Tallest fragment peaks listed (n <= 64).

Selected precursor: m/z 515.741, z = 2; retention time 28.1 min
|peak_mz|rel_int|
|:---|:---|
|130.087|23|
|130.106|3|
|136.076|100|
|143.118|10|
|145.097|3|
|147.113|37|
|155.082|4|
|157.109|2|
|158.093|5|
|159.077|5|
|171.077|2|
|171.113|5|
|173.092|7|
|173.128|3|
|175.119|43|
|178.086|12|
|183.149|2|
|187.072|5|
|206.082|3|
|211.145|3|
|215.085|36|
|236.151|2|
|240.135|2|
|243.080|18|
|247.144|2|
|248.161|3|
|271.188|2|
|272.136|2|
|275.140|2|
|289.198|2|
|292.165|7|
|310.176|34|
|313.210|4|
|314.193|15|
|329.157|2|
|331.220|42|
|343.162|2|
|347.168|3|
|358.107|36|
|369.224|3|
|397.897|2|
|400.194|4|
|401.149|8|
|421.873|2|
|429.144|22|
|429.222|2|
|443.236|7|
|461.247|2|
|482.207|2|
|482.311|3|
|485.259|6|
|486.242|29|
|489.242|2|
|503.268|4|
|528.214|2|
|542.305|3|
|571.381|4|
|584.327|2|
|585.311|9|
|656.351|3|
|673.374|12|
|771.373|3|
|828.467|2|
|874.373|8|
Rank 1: C[Pyro-carbamidomethyl]VDAVGDRR
P(correct): 75%
Next best: -
Measured neutral mass: 1029.467 Da
Fragment matches:
- y1, 175.119
- y2, 331.220
- y4, 503.268
- y6, 673.374
- b2, 243.080
- b3, 358.107
- b4, 429.144
- b5, 528.214
- y1-H2O, 157.109
- y1-NH3, 158.093
- y2-H2O, 313.210
- y2-NH3, 314.193
- y3-NH3, 429.222
- y4-H2O, 485.259
- y4-NH3, 486.242
- y5-H2O, 584.327
- y5-NH3, 585.311
- y6-NH3, 656.351
- y7-NH3, 771.373
- a2, 215.085
- a4, 401.149
- internal-AV-CO, 143.118
- internal-DA-CO, 159.077
- internal-AV, 171.113
- internal-DA, 187.072
- internal-DR, 272.136
- internal-GDR, 329.157
- internal-DAVG, 343.162

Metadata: Taxonomy: Equus caballus. Experimental condition: material: synovial fluid; health: healthy; collection: post mortem, abattoir; extract: ProteoMiner low-abundance protein enrichment, on-bead tryptic digest. Proteolysis was carried out with trypsin. The spectra were recorded on Q Exactive.